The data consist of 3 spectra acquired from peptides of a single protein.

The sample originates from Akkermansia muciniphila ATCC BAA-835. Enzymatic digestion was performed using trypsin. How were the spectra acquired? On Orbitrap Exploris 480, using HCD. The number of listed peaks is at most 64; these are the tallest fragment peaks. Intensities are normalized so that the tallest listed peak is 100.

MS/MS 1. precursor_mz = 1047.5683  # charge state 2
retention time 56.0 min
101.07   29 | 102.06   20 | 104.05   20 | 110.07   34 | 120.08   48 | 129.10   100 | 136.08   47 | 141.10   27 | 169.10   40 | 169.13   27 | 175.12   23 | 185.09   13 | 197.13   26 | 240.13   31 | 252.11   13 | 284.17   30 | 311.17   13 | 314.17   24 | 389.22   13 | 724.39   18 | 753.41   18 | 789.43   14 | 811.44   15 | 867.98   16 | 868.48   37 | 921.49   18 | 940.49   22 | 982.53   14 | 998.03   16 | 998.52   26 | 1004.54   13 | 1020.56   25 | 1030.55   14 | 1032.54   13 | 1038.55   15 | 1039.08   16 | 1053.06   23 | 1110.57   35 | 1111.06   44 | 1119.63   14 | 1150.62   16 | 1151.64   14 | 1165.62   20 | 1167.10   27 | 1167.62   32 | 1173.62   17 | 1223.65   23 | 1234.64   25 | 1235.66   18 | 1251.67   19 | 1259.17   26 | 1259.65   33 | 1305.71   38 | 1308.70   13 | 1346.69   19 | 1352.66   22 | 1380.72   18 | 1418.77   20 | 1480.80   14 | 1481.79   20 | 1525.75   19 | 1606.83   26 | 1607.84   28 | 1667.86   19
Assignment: VPYKGMLADVVFQLMGGLR
Conf.: 99%
Competing matches: -
Matched peaks: imm F at 120.08, imm Y at 136.08, y12 at 1305.71, imm Q at 101.07, y15 iso1 at 1607.84, a2 at 169.13, b2 at 197.13, y15 at 1606.83, y11 at 1234.64, y9 at 1020.56, internal-DVV at 314.17, y1 at 175.12, y17-H2O 2+ at 940.49, imm M at 104.05, y13 at 1418.77, y8 at 921.49, b11 at 1173.62, y18 2+ at 998.03, y16 2+ at 867.98, p-H2O 2+ at 1038.55, b7 at 789.43, y10 at 1119.63

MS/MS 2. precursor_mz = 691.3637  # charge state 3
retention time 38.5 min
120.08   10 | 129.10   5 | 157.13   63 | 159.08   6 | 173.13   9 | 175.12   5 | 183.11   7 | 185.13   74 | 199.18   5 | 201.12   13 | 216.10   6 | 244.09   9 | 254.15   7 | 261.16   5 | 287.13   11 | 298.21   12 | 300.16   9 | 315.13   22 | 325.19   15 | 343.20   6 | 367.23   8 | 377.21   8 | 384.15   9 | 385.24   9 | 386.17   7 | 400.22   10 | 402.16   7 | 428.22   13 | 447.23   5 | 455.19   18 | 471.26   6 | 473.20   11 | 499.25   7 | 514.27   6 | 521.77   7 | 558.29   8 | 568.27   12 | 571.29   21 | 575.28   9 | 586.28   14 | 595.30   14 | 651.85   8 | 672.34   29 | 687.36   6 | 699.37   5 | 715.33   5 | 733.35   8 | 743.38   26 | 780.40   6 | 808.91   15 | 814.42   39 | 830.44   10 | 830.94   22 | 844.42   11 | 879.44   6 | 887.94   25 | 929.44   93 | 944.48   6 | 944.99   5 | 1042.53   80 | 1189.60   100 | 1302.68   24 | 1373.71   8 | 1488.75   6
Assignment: ALISAGADALFIDAATGHTTR
Conf.: 99%
Competing matches: -
Matched peaks: y11 at 1189.60, y9 at 929.44, y10 at 1042.53, b2 at 185.13, a2 at 157.13, y8 at 814.42, y6 at 672.34, y7 at 743.38, y18 2+ at 887.94, y12 at 1302.68, internal-AGAD at 315.13, y5 at 571.29, y16 2+ at 808.91, y11 2+ at 595.30, internal-IS at 201.12, b3 at 298.21, y17 2+ at 844.42, internal-SAGA at 287.13, imm F at 120.08, internal-DAL at 300.16, internal-GAD at 244.09, internal-IS-CO at 173.13, b4 at 385.24, y13 at 1373.71, y3 at 377.21, y12 2+ at 651.85, b4-H2O at 367.23, internal-IS-H2O at 183.11, y10 2+ at 521.77, y13 2+ at 687.36, y4 at 514.27, y14 at 1488.75, internal-SAG at 216.10, y19 2+ at 944.48, y15 2+ at 780.40, internal-SA at 159.08, y1 at 175.12, b8 at 699.37, internal-LF at 261.16, internal-DALF at 447.23

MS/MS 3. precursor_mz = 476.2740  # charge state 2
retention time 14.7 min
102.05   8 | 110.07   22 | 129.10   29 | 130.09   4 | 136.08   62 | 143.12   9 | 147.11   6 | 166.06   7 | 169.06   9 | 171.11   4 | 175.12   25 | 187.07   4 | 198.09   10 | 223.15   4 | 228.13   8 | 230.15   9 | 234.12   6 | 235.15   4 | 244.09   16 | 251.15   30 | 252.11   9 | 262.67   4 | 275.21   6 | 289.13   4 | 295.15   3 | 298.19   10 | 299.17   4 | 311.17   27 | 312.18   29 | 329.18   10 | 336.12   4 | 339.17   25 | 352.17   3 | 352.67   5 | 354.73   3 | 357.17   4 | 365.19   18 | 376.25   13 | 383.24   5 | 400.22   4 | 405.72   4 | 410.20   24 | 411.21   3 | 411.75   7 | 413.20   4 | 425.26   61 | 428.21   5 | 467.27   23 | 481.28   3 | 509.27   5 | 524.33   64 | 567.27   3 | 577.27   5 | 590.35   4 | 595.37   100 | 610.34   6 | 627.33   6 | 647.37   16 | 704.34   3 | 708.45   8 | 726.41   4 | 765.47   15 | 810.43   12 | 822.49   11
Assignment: EGGLAVIHR
Conf.: 99%
Competing matches: -
Matched peaks: y5 at 595.37, y4 at 524.33, y3 at 425.26, y2 at 312.18, b4-H2O at 339.17, y1 at 175.12, b5-H2O at 410.20, p-H2O 2+ at 467.27, imm H at 110.07, b3 at 244.09, y7 at 765.47, y8 at 822.49, y5 2+ at 298.19, a4 at 329.18, internal-GL-CO at 143.12, b2-H2O at 169.06, internal-GGL at 228.13, y6 at 708.45, a1 at 102.05, y8 2+ at 411.75, y7 2+ at 383.24, b6-H2O at 509.27, b5 at 428.21, internal-GL at 171.11, y4 2+ at 262.67, b2 at 187.07, internal-GGLA at 299.17, b4 at 357.17, y2-NH3 at 295.15, y6 2+ at 354.73
Probably co-isolated: LHNPDYGKKPSEVVYGDVTKK, charge 5, m/z 475.65; its peaks: y1 at 147.11, b2 at 251.15, y2 at 275.21, b3 at 365.19, y3 at 376.25, b5 at 577.27, y5 at 590.35, y6 at 647.37, y7 at 810.43

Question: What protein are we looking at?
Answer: Inosine-5'-monophosphate dehydrogenase (guaB, B2UQ38).

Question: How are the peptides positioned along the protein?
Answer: EGGLAVIHR (63-71), ALISAGADALFIDAATGHTTR (236-256), VPYKGMLADVVFQLMGGLR (418-436).

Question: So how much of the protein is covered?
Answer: 49 of 483 residues covered (10%).